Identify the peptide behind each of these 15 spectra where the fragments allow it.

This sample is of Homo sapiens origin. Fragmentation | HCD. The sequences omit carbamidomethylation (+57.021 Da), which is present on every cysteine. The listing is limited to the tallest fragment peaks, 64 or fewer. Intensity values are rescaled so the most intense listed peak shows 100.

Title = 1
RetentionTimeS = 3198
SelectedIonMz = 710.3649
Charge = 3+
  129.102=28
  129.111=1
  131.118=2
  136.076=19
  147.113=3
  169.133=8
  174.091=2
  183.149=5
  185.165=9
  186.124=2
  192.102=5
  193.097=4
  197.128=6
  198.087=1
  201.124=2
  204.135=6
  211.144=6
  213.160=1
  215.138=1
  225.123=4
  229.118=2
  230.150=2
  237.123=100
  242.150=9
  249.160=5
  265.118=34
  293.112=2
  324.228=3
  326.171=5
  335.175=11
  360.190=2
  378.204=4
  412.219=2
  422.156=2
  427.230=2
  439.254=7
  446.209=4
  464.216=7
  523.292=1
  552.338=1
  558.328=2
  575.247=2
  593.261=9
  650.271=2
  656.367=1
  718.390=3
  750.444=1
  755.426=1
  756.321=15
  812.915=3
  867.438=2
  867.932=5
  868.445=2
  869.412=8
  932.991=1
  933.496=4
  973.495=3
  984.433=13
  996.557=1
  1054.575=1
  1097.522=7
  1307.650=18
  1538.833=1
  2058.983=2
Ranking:
1. TYLQSTKPIIDLYEEMGK 99%
Calculated monoisotopic mass: 2128.0762 Da
Bond coverage: 13 of 17
Source protein: UMP-CMP kinase (CMPK1, P30085)
Protein's organism: Homo sapiens
Peak annotations: 129.102 = y1-H2O, 136.076 = imm(Y), 147.113 = y1, 183.149 = int(PI-CO), 186.124 = y2-H2O, 201.124 = int(ID-CO), 204.135 = y2, 211.144 = int(PI), 229.118 = int(ID), 230.150 = int(TK), 237.123 = a2, 242.150 = int(LQ), 265.118 = b2, 293.112 = int(YE), 324.228 = int(PII), 335.175 = y3, 360.190 = b3-H2O, 378.204 = b3, 422.156 = int(YEE), 439.254 = int(PIID), 446.209 = y4-H2O, 464.216 = y4, 552.338 = int(PIIDL), 575.247 = y5-H2O, 593.261 = y5, 718.390 = y12^2, 756.321 = y6, 867.438 = y15-H2O^2, 867.932 = y15-NH3^2, 869.412 = y7, 932.991 = y16^2, 984.433 = y8, 1097.522 = y9, 1307.650 = y11

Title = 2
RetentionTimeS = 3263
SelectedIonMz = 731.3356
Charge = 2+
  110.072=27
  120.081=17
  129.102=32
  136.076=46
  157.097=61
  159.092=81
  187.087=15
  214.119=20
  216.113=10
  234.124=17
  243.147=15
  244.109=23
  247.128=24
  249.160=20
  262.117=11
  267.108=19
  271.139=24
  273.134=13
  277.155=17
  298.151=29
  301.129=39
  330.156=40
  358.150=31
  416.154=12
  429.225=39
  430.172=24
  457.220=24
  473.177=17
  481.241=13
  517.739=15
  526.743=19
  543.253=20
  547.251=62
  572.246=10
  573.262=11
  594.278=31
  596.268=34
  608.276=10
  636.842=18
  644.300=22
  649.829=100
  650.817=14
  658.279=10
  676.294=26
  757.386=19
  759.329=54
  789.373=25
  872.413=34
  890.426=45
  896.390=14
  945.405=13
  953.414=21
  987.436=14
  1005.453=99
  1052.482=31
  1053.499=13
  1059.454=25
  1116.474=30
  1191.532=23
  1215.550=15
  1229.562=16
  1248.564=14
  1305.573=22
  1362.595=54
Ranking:
1. VGGGWDTLEHYLD 99%
Calculated monoisotopic mass: 1460.6572 Da
Bond coverage: 11 of 12
Source protein: GAS2-like protein 1 (GAS2L1, Q99501)
Protein's organism: Homo sapiens
Peak annotations: 110.072 = imm(H), 129.102 = a2, 136.076 = imm(Y), 157.097 = b2, 159.092 = imm(W), 214.119 = b3, 216.113 = int(GW-CO), 243.147 = a4, 244.109 = int(GW), 247.128 = y2, 249.160 = int(YL-CO), 267.108 = int(EH), 271.139 = b4, 273.134 = int(HY-CO), 277.155 = int(YL), 301.129 = int(HY), 358.150 = int(GGGW), 416.154 = int(GGWD), 429.225 = a5, 430.172 = int(EHY), 457.220 = b5, 481.241 = int(TLEH), 517.739 = b10-H2O^2, 526.743 = b10^2, 543.253 = int(LEHY), 547.251 = y4, 572.246 = b6, 596.268 = y9^2, 608.276 = b11^2, 658.279 = y5-H2O, 676.294 = y5, 789.373 = y6, 872.413 = y7-H2O, 890.426 = y7, 987.436 = y8-H2O, 1005.453 = y8, 1052.482 = b10, 1191.532 = y9, 1215.550 = b11, 1305.573 = y11, 1362.595 = y12

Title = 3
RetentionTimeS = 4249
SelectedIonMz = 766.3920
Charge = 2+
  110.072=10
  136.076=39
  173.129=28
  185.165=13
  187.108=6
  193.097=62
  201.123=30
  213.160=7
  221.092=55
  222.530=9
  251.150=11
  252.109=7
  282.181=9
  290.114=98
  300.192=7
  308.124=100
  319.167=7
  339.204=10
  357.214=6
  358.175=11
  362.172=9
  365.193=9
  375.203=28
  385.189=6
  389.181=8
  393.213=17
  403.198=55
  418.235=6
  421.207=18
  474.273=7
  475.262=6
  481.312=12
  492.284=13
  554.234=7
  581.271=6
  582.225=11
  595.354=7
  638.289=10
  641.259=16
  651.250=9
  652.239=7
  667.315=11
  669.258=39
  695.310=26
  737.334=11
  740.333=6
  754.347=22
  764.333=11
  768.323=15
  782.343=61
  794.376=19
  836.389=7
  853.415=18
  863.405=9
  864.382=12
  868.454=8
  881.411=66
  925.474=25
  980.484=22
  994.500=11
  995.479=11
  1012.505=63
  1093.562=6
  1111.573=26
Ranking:
1. GYSLVSGGTDNHLVL 99%
Calculated monoisotopic mass: 1530.7678 Da
Bond coverage: 8 of 14
Source protein: Serine hydroxymethyltransferase, mitochondrial (SHMT2, P34897)
Protein's organism: Homo sapiens
Peak annotations: 110.072 = imm(H), 136.076 = imm(Y), 173.129 = int(SL-CO), 187.108 = int(VS), 193.097 = a2, 201.123 = int(SL), 213.160 = y2-H2O, 221.092 = b2, 251.150 = int(HL), 252.109 = int(NH), 282.181 = int(SLV-H2O), 290.114 = b3-H2O, 300.192 = int(SLV), 308.124 = b3, 357.214 = int(LVSG), 365.193 = int(NHL), 393.213 = a4, 403.198 = b4-H2O, 421.207 = b4, 481.312 = y4, 595.354 = y5, 868.454 = y8, 925.474 = y9, 994.500 = y10-H2O, 995.479 = y10-NH3, 1012.505 = y10, 1093.562 = y11-H2O, 1111.573 = y11

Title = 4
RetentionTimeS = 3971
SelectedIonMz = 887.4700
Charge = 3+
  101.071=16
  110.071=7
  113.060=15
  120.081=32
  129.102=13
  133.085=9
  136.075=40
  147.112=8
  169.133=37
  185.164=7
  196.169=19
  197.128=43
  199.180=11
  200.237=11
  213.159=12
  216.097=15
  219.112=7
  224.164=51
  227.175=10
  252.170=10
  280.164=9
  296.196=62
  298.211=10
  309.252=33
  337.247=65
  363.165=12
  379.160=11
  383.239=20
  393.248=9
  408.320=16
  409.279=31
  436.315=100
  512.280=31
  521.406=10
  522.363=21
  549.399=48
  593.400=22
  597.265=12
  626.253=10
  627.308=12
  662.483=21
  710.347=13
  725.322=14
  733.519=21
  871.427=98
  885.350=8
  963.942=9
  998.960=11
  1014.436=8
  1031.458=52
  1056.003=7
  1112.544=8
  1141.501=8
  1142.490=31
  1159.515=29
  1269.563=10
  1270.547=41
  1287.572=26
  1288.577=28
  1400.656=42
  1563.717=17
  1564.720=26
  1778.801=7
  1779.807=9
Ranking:
1. (+42.01)-KALVLIAFAQYLQQCPFEDHVK 85%
Calculated monoisotopic mass: 2659.3832 Da
Bond coverage: 9 of 21
Source protein: Albumin (ALB, P02768)
Protein's organism: Homo sapiens
Peak annotations: 101.071 = imm(Q), 110.071 = imm(H), 120.081 = imm(F), 129.102 = y1-H2O, 136.075 = imm(Y), 147.112 = y1, 298.211 = int(LIA), 363.165 = int(AQY), 383.239 = y3, 626.253 = int(PFEDH), 627.308 = y5, 725.322 = int(PFEDHV), 871.427 = y7, 1014.436 = y8-NH3, 1031.458 = y8, 1141.501 = y9-H2O, 1142.490 = y9-NH3, 1159.515 = y9, 1269.563 = y10-H2O, 1270.547 = y10-NH3, 1287.572 = y10, 1288.577 = y10 isotope, 1400.656 = y11, 1563.717 = y12, 1564.720 = y12 isotope

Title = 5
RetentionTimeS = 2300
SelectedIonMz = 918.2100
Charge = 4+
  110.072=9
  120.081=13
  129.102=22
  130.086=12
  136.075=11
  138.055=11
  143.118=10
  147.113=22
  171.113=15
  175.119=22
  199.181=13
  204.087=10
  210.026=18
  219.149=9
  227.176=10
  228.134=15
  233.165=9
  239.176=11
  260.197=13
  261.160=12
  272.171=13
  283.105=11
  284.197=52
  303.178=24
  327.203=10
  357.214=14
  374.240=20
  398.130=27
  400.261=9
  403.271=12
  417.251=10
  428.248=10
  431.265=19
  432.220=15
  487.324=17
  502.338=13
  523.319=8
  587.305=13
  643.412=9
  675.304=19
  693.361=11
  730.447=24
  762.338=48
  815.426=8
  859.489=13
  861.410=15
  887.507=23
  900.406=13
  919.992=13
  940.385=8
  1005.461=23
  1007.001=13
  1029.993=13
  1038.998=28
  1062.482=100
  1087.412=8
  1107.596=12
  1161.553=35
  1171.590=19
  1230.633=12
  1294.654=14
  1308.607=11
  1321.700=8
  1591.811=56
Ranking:
1. (+42.01)-SEYRDTTRRCRDLKAKGILFVGSGVSGGEEGAR 90%
Calculated monoisotopic mass: 3668.8441 Da
Bond coverage: 10 of 32
Source protein: 6-phosphogluconate dehydrogenase, decarboxylating (PGD, P52209)
Protein's organism: Homo sapiens
Peak annotations: 120.081 = imm(F), 136.075 = imm(Y), 175.119 = y1, 284.197 = int(GIL), 303.178 = y3, 357.214 = int(DLK), 417.251 = int(LFVG), 428.248 = int(DLKA), 431.265 = int(GILF), 432.220 = y4, 675.304 = y7, 762.338 = y8, 861.410 = y9, 1005.461 = y11, 1062.482 = y12, 1161.553 = y13, 1591.811 = y17

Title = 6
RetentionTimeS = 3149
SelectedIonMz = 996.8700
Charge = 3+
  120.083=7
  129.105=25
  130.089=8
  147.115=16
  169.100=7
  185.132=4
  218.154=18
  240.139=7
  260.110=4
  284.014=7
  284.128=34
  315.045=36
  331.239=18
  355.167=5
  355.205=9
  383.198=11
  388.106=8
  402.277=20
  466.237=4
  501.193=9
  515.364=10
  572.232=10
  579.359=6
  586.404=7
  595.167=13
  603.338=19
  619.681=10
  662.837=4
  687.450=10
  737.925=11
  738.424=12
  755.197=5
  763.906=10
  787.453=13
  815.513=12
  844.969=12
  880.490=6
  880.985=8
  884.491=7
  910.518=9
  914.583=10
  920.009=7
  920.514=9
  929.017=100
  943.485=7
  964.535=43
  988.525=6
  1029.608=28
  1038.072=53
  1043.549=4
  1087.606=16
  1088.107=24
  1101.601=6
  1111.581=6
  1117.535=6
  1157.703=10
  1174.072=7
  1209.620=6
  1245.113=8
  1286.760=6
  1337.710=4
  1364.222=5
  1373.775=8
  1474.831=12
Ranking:
1. KKLGNNCVFAPADVTSEKDVQTALALAK 99%
Calculated monoisotopic mass: 2987.5750 Da
Bond coverage: 22 of 27
Source protein: 3-hydroxyacyl-CoA dehydrogenase type-2 (HSD17B10, Q99714)
Protein's organism: Homo sapiens
Peak annotations: 120.083 = imm(F), 129.105 = b2^2, 130.089 = y1-NH3, 147.115 = y1, 169.100 = int(AP), 185.132 = int(AL), 218.154 = y2, 240.139 = int(APA), 260.110 = int(CV), 284.128 = int(PAD), 331.239 = y3, 355.167 = int(APAD), 383.198 = int(PADV), 402.277 = y4, 515.364 = y5, 579.359 = y11^2, 586.404 = y6, 687.450 = y7, 737.925 = y14^2, 738.424 = y14^2 isotope, 787.453 = y15^2, 815.513 = y8, 844.969 = y16^2, 880.490 = y17^2, 880.985 = y17^2 isotope, 914.583 = y9, 920.009 = y18-H2O^2, 920.514 = y18-H2O^2 isotope, 929.017 = y18^2, 964.535 = y19^2, 1029.608 = y10, 1038.072 = y20^2, 1087.606 = y21^2, 1088.107 = y21^2 isotope, 1157.703 = y11, 1286.760 = y12, 1373.775 = y13, 1474.831 = y14

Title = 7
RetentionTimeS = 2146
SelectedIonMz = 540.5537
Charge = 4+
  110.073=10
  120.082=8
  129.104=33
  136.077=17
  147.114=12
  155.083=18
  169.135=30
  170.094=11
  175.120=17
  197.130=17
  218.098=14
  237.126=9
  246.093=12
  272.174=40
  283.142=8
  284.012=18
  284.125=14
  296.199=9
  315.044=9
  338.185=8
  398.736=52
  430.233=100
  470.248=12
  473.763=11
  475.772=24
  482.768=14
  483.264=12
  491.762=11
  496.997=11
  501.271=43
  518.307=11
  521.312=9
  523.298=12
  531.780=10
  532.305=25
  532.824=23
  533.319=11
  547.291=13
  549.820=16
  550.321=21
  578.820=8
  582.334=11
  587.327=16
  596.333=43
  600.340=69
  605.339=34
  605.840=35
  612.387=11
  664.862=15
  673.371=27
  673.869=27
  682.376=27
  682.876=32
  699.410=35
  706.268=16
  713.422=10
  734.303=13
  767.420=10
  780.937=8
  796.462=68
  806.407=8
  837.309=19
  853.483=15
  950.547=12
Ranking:
1. PGVSKKPSLSVQ(+0.98)PGPVVAPGEK 80%
2. PGVSKKPSLSVQPGPVVAPGEK as its M+1 isotope 10%
Deamidation and a 13C precursor both add about 1 Da.
Source protein: Leukocyte immunoglobulin-like receptor subfamily A member 3 (LILRA3, Q8N6C8)
Protein's organism: Homo sapiens
Peak annotations for the first candidate: 129.104 = y1-H2O, 147.114 = y1, 155.083 = b2, 169.135 = int(PV-CO), 197.130 = int(PV), 284.125 = int(Q(+0.98)PG), 296.199 = int(PVV), 398.736 = y8^2, 430.233 = y4, 475.772 = y10^2, 483.264 = y5-H2O, 501.271 = y5, 521.312 = int(PGPVVA), 531.780 = y11-NH3^2, 582.334 = y6-H2O, 600.340 = y6, 673.869 = b14-NH3^2, 699.410 = y7, 796.462 = y8, 853.483 = y9, 950.547 = y10

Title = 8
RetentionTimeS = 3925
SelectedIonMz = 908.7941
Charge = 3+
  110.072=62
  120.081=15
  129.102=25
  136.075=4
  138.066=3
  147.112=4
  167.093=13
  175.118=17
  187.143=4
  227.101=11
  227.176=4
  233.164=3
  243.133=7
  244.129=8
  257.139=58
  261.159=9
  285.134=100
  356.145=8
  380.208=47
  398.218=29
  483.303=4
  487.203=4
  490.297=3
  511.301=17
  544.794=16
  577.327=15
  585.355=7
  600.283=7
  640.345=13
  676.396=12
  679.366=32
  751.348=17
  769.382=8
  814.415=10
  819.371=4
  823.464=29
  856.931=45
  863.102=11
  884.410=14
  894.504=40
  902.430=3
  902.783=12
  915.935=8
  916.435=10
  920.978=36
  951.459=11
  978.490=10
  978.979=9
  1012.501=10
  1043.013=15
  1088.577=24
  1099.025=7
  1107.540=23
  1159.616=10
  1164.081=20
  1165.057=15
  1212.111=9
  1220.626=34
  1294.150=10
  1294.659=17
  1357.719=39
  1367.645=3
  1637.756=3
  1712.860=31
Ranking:
1. HFLLEEDKPEEPTAHAFVSTLTRG 90%
Calculated monoisotopic mass: 2723.3555 Da
Bond coverage: 11 of 23
Source protein: Fatty acid synthase (FASN, P49327)
Protein's organism: Homo sapiens
Peak annotations: 110.072 = imm(H), 120.081 = imm(F), 227.101 = int(PE), 227.176 = int(LL), 233.164 = int(FL-CO), 243.133 = int(LE), 244.129 = int(DK), 257.139 = a2, 261.159 = int(FL), 285.134 = b2, 356.145 = int(PEE), 380.208 = b3-H2O, 398.218 = b3, 483.303 = a4, 487.203 = int(LEED), 511.301 = b4, 544.794 = y10^2, 640.345 = b5, 679.366 = y13^2, 769.382 = b6, 856.931 = y16^2, 863.102 = y23^3, 884.410 = b7, 902.783 = prec-H2O^3, 920.978 = y17^2, 978.490 = y18^2, 1012.501 = b8, 1043.013 = y19^2, 1088.577 = y10, 1099.025 = y20-NH3^2, 1107.540 = y20^2, 1159.616 = y11, 1164.081 = y21^2, 1212.111 = y22-NH3^2, 1220.626 = y22^2, 1294.150 = y23^2, 1294.659 = y23^2 isotope, 1357.719 = y13, 1367.645 = b11, 1712.860 = y16

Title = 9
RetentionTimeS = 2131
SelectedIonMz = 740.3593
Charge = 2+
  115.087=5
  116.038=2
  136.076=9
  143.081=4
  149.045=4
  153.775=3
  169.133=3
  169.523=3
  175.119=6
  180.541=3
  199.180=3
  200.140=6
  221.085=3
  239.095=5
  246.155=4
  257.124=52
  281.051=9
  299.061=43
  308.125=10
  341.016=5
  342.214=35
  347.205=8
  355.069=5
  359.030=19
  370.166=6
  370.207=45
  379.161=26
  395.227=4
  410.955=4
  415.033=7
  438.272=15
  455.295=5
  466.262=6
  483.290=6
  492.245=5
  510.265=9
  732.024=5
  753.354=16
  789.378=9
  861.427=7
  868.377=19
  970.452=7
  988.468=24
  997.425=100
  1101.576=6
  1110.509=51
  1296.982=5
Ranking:
1. (+43.01)-ARVIEDNEYTAR 90%
Calculated monoisotopic mass: 1478.7114 Da
Bond coverage: 8 of 11
Peak annotations: 136.076 = imm(Y), 175.119 = y1, 246.155 = y2, 347.205 = y3, 510.265 = y4, 753.354 = y6, 868.377 = y7, 970.452 = b8, 997.425 = y8, 1110.509 = y9

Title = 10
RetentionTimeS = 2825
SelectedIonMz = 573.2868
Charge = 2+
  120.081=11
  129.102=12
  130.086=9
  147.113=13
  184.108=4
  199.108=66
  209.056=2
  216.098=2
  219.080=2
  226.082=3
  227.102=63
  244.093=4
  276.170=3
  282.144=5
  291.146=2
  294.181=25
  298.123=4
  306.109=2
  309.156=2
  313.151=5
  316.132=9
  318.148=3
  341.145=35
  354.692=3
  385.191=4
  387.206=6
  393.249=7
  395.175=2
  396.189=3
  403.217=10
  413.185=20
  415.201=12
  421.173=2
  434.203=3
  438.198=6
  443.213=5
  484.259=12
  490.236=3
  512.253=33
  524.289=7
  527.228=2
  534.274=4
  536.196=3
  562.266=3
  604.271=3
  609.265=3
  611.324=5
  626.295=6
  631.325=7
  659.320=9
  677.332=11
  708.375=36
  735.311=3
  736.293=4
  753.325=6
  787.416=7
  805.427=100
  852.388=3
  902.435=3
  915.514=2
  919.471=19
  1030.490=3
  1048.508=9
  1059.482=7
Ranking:
1. PENPPSMVFK 99%
Calculated monoisotopic mass: 1144.5587 Da
Bond coverage: 9 of 9
Source protein: Transgelin (TAGLN, Q01995)
Protein's organism: Homo sapiens
Peak annotations: 120.081 = imm(F), 129.102 = y1-H2O, 130.086 = y1-NH3, 147.113 = y1, 199.108 = a2, 216.098 = int(EN-CO), 219.080 = int(SM), 226.082 = int(EN-H2O), 227.102 = b2, 244.093 = int(EN), 276.170 = y2-H2O, 282.144 = int(PPS), 294.181 = y2, 298.123 = int(PSM-H2O), 309.156 = int(NPP), 313.151 = a3, 316.132 = int(PSM), 318.148 = int(SMV), 341.145 = b3, 354.692 = y6^2, 393.249 = y3, 396.189 = int(NPPS), 403.217 = y7^2, 413.185 = int(PPSM), 415.201 = int(PSMV), 421.173 = b4-NH3, 438.198 = b4, 512.253 = int(PPSMV), 524.289 = y4, 562.266 = int(PSMVF), 604.271 = b6-H2O, 611.324 = y5, 659.320 = int(PPSMVF), 708.375 = y6, 735.311 = b7-H2O, 736.293 = b7-NH3, 753.325 = b7, 787.416 = y7-H2O, 805.427 = y7, 852.388 = b8, 919.471 = y8, 1048.508 = y9

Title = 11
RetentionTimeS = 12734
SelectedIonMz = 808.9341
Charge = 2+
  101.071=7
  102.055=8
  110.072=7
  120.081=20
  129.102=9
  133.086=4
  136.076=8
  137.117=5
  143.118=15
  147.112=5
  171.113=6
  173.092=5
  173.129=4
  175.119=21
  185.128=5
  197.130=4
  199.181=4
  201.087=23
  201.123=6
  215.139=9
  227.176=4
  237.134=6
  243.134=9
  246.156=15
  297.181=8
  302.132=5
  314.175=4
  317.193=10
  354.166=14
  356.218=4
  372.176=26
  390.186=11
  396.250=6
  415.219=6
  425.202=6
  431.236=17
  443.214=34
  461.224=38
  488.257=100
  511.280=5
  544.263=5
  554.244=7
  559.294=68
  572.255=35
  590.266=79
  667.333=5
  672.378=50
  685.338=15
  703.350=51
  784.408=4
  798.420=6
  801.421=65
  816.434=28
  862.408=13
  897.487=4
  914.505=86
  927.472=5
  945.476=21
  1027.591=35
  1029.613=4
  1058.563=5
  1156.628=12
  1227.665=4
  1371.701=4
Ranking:
1. (+42.01)-YLAAEILELAGNAAR 90%
Calculated monoisotopic mass: 1615.8570 Da
Bond coverage: 12 of 14
Source protein: Core histone macro-H2A.2 (MACROH2A2, Q9P0M6)
Protein's organism: Homo sapiens
Peak annotations: 102.055 = imm(E), 136.076 = imm(Y), 173.092 = int(AE-CO), 175.119 = y1, 185.128 = int(LA), 199.181 = int(IL-CO), 201.087 = int(AE), 215.139 = int(EI-CO), 227.176 = int(IL), 243.134 = int(EI), 246.156 = y2, 317.193 = y3, 356.218 = int(EIL), 431.236 = y4, 488.257 = y5, 559.294 = y6, 672.378 = y7, 801.421 = y8, 914.505 = y9, 1027.591 = y10, 1156.628 = y11, 1227.665 = y12, 1371.701 = b13

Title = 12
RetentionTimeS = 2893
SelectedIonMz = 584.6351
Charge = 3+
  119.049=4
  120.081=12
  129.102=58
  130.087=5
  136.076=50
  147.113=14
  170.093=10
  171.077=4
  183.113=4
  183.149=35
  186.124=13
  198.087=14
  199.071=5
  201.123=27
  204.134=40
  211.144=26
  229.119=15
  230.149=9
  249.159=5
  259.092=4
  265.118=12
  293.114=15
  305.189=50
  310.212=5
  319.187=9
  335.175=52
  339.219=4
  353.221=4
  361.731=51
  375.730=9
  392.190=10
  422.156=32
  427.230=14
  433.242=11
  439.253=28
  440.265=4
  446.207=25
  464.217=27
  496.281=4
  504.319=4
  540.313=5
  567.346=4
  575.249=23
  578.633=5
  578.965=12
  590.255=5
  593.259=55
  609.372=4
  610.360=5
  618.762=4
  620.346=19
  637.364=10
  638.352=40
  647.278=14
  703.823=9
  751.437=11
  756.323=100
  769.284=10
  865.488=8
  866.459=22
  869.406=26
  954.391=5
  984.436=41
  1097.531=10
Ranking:
1. QSTKPIIDLYEEMGK 99%
Calculated monoisotopic mass: 1750.8811 Da
Bond coverage: 8 of 14
Source protein: UMP-CMP kinase (CMPK1, P30085)
Protein's organism: Homo sapiens
Peak annotations: 129.102 = y1-H2O, 130.087 = y1-NH3, 136.076 = imm(Y), 147.113 = y1, 183.149 = int(PI-CO), 186.124 = y2-H2O, 198.087 = b2-H2O, 199.071 = b2-NH3, 201.123 = int(ID-CO), 204.134 = y2, 211.144 = int(PI), 229.119 = int(ID), 230.149 = int(TK), 259.092 = int(EE), 265.118 = int(YE-CO), 293.114 = int(YE), 319.187 = b6-H2O^2, 335.175 = y3, 375.730 = b7-H2O^2, 422.156 = int(YEE), 427.230 = b4-H2O, 433.242 = b8-H2O^2, 439.253 = int(PIID), 446.207 = y4-H2O, 464.217 = y4, 575.249 = y5-H2O, 578.633 = prec-H2O^3, 593.259 = y5, 637.364 = b6-H2O, 638.352 = b6-NH3, 751.437 = b7-NH3, 756.323 = y6, 866.459 = b8-NH3, 869.406 = y7, 984.436 = y8

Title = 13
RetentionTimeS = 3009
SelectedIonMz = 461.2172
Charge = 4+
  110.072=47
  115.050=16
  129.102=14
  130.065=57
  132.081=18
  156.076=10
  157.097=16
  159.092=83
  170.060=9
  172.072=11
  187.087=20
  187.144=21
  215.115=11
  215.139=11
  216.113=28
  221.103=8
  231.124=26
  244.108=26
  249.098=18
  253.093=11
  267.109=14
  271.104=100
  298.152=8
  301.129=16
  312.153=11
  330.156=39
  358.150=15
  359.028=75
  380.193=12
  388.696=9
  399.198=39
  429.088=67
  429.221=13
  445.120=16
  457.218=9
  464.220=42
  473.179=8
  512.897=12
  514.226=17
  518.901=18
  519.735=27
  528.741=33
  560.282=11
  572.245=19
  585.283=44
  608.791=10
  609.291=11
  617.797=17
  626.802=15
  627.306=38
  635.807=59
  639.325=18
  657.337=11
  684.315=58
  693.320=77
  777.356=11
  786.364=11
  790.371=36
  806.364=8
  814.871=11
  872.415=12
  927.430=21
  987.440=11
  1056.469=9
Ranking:
1. VGGGWDTLEHYLDKHD 99%
Calculated monoisotopic mass: 1840.8380 Da
Bond coverage: 12 of 15
Source protein: GAS2-like protein 1 (GAS2L1, Q99501)
Protein's organism: Homo sapiens
Peak annotations: 110.072 = imm(H), 115.050 = int(GG), 129.102 = a2, 157.097 = b2, 159.092 = imm(W), 172.072 = int(GGG), 187.144 = int(TL-CO), 215.139 = int(TL), 216.113 = int(GW-CO), 244.108 = int(GW), 249.098 = int(EH-H2O), 253.093 = y2-H2O, 267.109 = int(EH), 271.104 = y2, 301.129 = int(HY), 358.150 = int(GGGW), 380.193 = int(LEH), 399.198 = y3, 429.221 = a5, 457.218 = b5, 464.220 = y7^2, 514.226 = y4, 519.735 = y8-H2O^2, 528.741 = y8^2, 572.245 = b6, 585.283 = y9^2, 626.802 = y10-H2O^2, 627.306 = y5, 635.807 = y10^2, 684.315 = y11-H2O^2, 693.320 = y11^2, 777.356 = y12-H2O^2, 790.371 = y6, 806.364 = y13-NH3^2, 814.871 = y13^2, 927.430 = y7, 1056.469 = y8

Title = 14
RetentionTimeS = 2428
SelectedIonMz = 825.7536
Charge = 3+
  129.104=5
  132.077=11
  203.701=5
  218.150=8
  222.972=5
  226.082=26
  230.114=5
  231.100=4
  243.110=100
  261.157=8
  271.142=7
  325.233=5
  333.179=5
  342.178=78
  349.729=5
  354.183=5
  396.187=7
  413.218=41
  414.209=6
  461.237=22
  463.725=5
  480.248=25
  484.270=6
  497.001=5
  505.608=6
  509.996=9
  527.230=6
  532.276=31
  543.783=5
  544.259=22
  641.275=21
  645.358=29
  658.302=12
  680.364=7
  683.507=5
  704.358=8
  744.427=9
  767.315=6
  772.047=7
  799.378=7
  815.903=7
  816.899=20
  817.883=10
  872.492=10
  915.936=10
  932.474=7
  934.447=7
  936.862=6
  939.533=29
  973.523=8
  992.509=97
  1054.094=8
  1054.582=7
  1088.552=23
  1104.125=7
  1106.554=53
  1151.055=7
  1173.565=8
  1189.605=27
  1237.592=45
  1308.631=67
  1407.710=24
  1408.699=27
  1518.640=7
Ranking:
1. EAPATQASSTTQLTDTQVLAAENK 90%
Calculated monoisotopic mass: 2474.2136 Da
Bond coverage: 9 of 23
Peak annotations: 129.104 = y1-H2O, 261.157 = y2, 461.237 = y4, 532.276 = y5, 645.358 = y6, 744.427 = y7, 872.492 = y8, 973.523 = y9, 1088.552 = y10, 1189.605 = y11

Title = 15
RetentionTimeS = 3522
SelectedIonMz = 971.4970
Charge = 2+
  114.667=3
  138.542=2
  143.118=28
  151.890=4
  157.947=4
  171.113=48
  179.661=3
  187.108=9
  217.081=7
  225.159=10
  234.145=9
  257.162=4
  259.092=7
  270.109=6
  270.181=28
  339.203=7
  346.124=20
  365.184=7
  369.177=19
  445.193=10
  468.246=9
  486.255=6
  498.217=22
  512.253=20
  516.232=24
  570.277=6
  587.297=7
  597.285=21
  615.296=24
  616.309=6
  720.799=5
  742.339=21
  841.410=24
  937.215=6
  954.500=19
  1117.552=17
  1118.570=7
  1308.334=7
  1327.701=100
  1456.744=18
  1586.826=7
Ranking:
1. AVVSEEPIYIVTEFMSK 99%
Calculated monoisotopic mass: 1940.9805 Da
Bond coverage: 11 of 16
Source protein: Tyrosine-protein kinase Yes (YES1, P07947)
Protein's organism: Homo sapiens
Peak annotations: 143.118 = a2, 171.113 = b2, 187.108 = int(VS), 217.081 = int(SE), 234.145 = y2, 259.092 = int(EE), 270.181 = b3, 339.203 = b4-H2O, 346.124 = int(SEE), 365.184 = y3, 445.193 = int(VSEE), 468.246 = b5-H2O, 486.255 = b5, 512.253 = y4, 597.285 = b6-H2O, 615.296 = b6, 742.339 = y6, 841.410 = y7, 954.500 = y8, 1117.552 = y9, 1327.701 = y11, 1456.744 = y12